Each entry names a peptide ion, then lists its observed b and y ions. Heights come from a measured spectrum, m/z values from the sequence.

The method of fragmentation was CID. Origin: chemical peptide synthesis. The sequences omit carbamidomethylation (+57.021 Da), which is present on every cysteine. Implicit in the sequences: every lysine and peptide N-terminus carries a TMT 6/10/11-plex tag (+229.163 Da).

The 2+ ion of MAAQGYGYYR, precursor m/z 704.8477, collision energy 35
338.182	6	y2
361.211	59	b1
432.248	46	b2
501.246	4	y3
503.285	42	b3
558.267	16	y4
631.344	48	b4
688.365	41	b5
721.330	11	y5
778.352	46	y6
851.428	45	b6
906.410	33	y7
908.450	60	b7
977.448	59	y8
1048.485	100	y9
1071.513	66	b8
1234.576	30	b9

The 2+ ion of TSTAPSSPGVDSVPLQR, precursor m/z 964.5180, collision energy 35
303.178	2	y2
331.218	5	b1
418.250	7	b2
457.259	2	y8^2
513.314	26	y4
519.298	24	b3
590.335	44	b4
612.383	3	y5
669.854	1	y13^2
687.387	2	b5
699.415	100	y6
774.419	8	b6
814.442	8	y7
861.452	25	b7
913.510	2	y8
970.532	2	y9
1015.526	2	b9
1067.584	33	y10
1114.594	6	b10
1154.616	8	y11
1229.621	65	b11
1241.648	6	y12
1316.653	7	b12
1338.701	87	y13
1409.738	16	y14
1415.722	26	b13
1510.786	7	y15
1597.818	13	y16
1625.858	2	b15
1753.917	6	b16

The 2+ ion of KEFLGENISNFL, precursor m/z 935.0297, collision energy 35
581.847	6	b6^2
587.428	2	b1
638.869	53	b7^2
695.411	39	b8^2
738.927	25	b9^2
795.948	100	b10^2
863.539	6	b3
869.482	45	b11^2
976.623	12	b4
1006.520	1	y9
1033.645	4	b5
1153.589	1	y10
1162.687	10	b6
1276.730	7	b7
1389.814	9	b8
1476.846	3	b9
1590.889	1	b10

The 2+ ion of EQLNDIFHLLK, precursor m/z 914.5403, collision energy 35
359.213	11	b1
376.276	30	y1
487.271	16	b2
489.360	32	y2
600.355	11	b3
602.444	28	y3
613.822	9	b8^2
614.866	5	y8^2
670.364	8	b9^2
714.398	13	b4
726.906	7	b10^2
735.438	3	y10^2
739.503	34	y4
829.425	100	b5
886.571	27	y5
942.509	30	b6
999.655	61	y6
1089.578	39	b7
1114.682	11	y7
1226.637	29	b8
1228.725	20	y8
1339.721	22	b9
1341.809	10	y9
1452.805	28	b10
1469.868	6	y10

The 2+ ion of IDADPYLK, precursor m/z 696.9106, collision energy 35
343.254	4	b1
376.276	8	y1
458.281	19	b2
489.360	5	y2
529.318	3	b3
644.345	97	b4
652.423	1	y3
749.476	100	y4
864.503	3	y5
904.461	2	b6
935.540	10	y6
1017.545	4	b7
1050.567	5	y7

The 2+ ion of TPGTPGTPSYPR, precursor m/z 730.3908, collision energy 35
272.172	2	y2
331.218	32	b1
435.235	1	y3
485.292	3	b3
488.248	3	y9^2
565.285	3	y11^2
586.340	14	b4
619.320	9	y5
683.393	3	b5
720.367	8	y6
777.389	2	y7
841.462	8	b7
874.442	27	y8
975.489	2	y9
1025.547	3	b9
1032.511	4	y10
1129.564	100	y11
1188.610	7	b10
1285.663	4	b11

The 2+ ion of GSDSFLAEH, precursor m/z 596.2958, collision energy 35
285.119	7	y2
356.156	12	y3
409.688	1	y7^2
453.204	1	y8^2
469.241	4	y4
489.251	23	b3
576.283	7	b4
616.309	2	y5
703.341	15	y6
723.351	30	b5
818.368	2	y7
836.435	35	b6
907.472	46	b7
1036.515	100	b8

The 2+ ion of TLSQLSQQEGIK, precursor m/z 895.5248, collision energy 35
331.218	23	b1
376.276	75	y1
444.302	31	b2
489.360	12	y2
531.334	26	b3
546.381	93	y3
630.361	2	y9^2
659.393	70	b4
675.424	40	y4
772.477	81	b5
803.482	2	y5
931.541	21	y6
987.567	30	b7
1018.573	100	y7
1115.626	34	b8
1131.657	47	y8
1244.668	66	b9
1259.716	22	y9
1301.690	25	b10
1346.748	45	y10
1414.774	53	b11
1459.832	24	y11

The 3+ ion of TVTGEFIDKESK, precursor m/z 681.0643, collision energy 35
331.218	6	b1
376.276	4	y1
430.286	6	b2
463.308	14	y2
475.308	100	y4^2
531.334	4	b3
532.821	6	y5^2
588.355	2	b4
589.363	5	y6^2
592.350	6	y3
662.897	15	y7^2
717.398	12	b5
725.421	7	b9^2
727.419	1	y8^2
755.930	9	y9^2
789.943	17	b10^2
806.453	18	y10^2
833.459	3	b11^2
855.988	20	y11^2
864.466	7	b6
949.608	6	y4
977.551	5	b7
1064.635	4	y5
1092.578	42	b8
1177.719	1	y6

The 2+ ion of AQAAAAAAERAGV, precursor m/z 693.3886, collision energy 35
246.145	1	y3
301.207	16	b1
301.666	2	y6^2
402.246	15	y4
429.266	21	b2
500.303	27	b3
531.289	3	y5
543.289	2	y12^2
571.340	100	b4
602.326	5	y6
606.338	65	b11^2
634.849	64	b12^2
642.377	31	b5
673.363	12	y7
713.414	25	b6
744.400	18	y8
784.451	26	b7
815.437	22	y9
855.489	18	b8
886.474	25	y10
957.511	27	y11
984.531	18	b9
1085.570	22	y12
1211.669	3	b11
1268.691	2	b12